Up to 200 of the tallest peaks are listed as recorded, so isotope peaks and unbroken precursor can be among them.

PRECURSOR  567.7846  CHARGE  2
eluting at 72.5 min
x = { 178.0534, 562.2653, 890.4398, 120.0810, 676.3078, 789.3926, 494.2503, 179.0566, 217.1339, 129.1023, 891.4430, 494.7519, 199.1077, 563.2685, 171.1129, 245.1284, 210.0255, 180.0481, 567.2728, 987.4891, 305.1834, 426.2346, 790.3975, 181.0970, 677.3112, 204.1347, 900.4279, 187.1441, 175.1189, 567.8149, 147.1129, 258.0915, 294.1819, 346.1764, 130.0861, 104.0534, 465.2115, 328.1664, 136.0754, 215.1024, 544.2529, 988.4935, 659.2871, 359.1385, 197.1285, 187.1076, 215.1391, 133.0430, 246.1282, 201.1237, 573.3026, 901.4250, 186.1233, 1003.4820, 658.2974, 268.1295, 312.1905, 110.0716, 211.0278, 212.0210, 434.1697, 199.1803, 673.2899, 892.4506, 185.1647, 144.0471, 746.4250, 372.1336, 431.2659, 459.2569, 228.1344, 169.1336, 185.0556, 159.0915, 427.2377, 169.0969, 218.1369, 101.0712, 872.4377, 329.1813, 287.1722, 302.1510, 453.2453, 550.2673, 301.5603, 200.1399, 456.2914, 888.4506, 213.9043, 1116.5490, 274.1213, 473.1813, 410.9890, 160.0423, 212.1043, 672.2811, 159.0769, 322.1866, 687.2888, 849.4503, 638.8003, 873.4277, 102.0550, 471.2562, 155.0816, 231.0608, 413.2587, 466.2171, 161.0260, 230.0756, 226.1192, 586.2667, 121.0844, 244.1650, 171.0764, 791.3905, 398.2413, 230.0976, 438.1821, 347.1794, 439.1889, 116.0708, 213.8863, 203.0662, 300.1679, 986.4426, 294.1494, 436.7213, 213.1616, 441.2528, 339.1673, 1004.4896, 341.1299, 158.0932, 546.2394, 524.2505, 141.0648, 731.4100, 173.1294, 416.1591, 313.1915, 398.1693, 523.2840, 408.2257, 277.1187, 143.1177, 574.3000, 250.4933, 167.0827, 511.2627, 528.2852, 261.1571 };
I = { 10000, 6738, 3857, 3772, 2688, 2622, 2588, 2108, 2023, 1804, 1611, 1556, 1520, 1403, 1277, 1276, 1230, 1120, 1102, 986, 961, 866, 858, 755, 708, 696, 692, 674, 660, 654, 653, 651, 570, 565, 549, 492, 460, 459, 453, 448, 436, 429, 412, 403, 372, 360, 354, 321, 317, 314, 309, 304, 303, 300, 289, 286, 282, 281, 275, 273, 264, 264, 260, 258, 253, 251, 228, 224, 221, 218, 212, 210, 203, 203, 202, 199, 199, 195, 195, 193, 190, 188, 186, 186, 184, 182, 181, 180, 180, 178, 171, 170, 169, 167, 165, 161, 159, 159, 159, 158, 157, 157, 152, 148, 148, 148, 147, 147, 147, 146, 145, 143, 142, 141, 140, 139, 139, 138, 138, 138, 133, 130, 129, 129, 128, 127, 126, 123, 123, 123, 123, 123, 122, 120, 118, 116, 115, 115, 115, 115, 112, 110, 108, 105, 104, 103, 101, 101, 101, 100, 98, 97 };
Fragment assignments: 147.1129: y1; 204.1347: y2; 305.1834: y3; 465.2115: y4; 562.2653: y5; 676.3078: y6; 789.3926: y7; 890.4398: y8; 987.4891: y9; 494.2503: y9^2; 245.1284: b2; 346.1764: b3; 459.2569: b4; 573.3026: b5; 129.1023: y1-18; 130.0861: y1-17; 186.1233: y2-18; 187.1076: y2-17; 287.1722: y3-18; 544.2529: y5-18; 658.2974: y6-18; 659.2871: y6-17; 872.4377: y8-18; 436.7213: y8-18^2; 328.1664: b3-18; 441.2528: b4-18; 217.1339: a2; 431.2659: a4; 141.0648: TG-18 internal; 159.0769: TG internal; 171.1129: PT-28 internal; 181.0970: PT-18 internal; 187.1441: TL-28 internal; 197.1285: TL-18 internal; 199.1077: PT internal; 200.1399: LN-28 internal; 212.1043: NP internal; 215.1391: TL internal; 228.1344: LN internal; 230.0976: PC[Carbamidomethyl]-28 internal; 258.0915: PC[Carbamidomethyl] internal; 294.1819: PTL-18 internal; 312.1905: PTL internal; 329.1813: TLN internal; 341.1299: PC[Carbamidomethyl]T-18 internal; 359.1385: PC[Carbamidomethyl]T internal; 372.1336: NPC[Carbamidomethyl] internal; 416.1591: PC[Carbamidomethyl]TG internal; 426.2346: PTLN internal; 473.1813: NPC[Carbamidomethyl]T internal; 523.2840: PTLNP internal; 120.0810: immonium F; 133.0430: immonium C(cam); 121.0844: immonium F+i; 218.1369: a2+i; 313.1915: PTL internal+i; 347.1794: b3+i; 427.2377: PTLN internal+i; 466.2171: y4+i; 494.7519: y9^2+i; 563.2685: y5+i; 677.3112: y6+i; 790.3975: y7+i; 891.4430: y8+i; 892.4506: y8+2i; 988.4935: y9+i
Putative peptide: FPTLNPC[Carbamidomethyl]TGK
Conf.: confident
Mods: carbamidomethylation on C7; Elemental formula: C50H79N13O15S; Monoisotopic mass: 1133.5539 Da; Precursor error: +0.6 ppm; Bonds covered: 9 of 9; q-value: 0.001; Precursor neutral mass: 1133.555 Da; Order not shown by the fragments: none

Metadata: Source organism: Dreissena rostriformis bugensis. Quagga mussels (Dreissena bugensis) were exposed for nine days to microplastic particles of polyamide, polyethylene terephthalate, polystyrene or polylactic acid, or to ground mussel shell as a natural particle control. Behaviour, antioxidant enzyme activity and the digestive gland proteome were compared between exposure groups. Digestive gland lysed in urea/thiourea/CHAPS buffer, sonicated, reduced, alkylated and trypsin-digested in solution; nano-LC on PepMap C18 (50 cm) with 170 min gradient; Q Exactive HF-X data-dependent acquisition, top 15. The protease used was trypsin. Analysis was carried out on Q Exactive HF-X.